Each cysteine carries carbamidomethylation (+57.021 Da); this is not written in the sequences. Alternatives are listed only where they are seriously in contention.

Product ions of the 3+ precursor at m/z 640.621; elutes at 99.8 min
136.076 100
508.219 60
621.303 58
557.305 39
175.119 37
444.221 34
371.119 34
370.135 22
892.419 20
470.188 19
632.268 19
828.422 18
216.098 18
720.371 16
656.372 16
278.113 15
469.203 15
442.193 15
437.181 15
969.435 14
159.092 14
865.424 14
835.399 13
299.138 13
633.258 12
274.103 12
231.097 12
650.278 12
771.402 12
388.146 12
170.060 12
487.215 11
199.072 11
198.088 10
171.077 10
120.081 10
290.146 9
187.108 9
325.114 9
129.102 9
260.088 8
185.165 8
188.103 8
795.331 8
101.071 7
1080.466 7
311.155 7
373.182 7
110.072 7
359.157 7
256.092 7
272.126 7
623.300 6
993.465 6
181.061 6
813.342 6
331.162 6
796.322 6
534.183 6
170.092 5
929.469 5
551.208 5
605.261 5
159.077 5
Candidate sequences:
1. QSGDVYYNTGDVLAM(ox)DR (99%)
Formula: C80H122N22O31S; Theoretical neutral mass: 1918.8367 Da; Backbone bonds with an ion: 14 of 16; Source protein: Long-chain fatty acid transport protein 5 (SLC27A5, Q9Y2P5); Position in protein: 525-541; Residues whose order the peaks leave open: Q1-S2, G3-D4
Ions assigned: 101.071 [a1], 136.076 [imm(Y)], 159.077 [int TG], 175.119 [y1], 188.103 [a2], 198.088 [b2-H2O], 199.072 [b2-NH3], 216.098 [b2], 256.092 [b3-NH3], 260.088 [int SGD], 272.126 [int GDV], 274.103 [int TGD], 278.113 [int YN], 290.146 [y2], 311.155 [y5++], 359.157 [int SGDV], 370.135 [b4-H2O], 371.119 [b4-NH3], 373.182 [y3-CH4SO], 388.146 [b4], 437.181 [y3], 444.221 [y4-CH4SO], 469.203 [b5-H2O], 470.188 [b5-NH3], 487.215 [b5], 508.219 [y4], 557.305 [y5-CH4SO], 621.303 [y5], 632.268 [b6-H2O], 633.258 [b6-NH3], 650.278 [b6], 656.372 [y6-CH4SO], 720.371 [y6], 771.402 [y7-CH4SO], 795.331 [b7-H2O], 796.322 [b7-NH3], 813.342 [b7], 828.422 [y8-CH4SO], 835.399 [y7], 892.419 [y8], 929.469 [y9-CH4SO], 993.465 [y9]

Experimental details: The sample material stems from Homo sapiens. Experimental condition: method: Q Exactive, LC-MS/MS. The protease used was trypsin. The fragmentation method was HCD.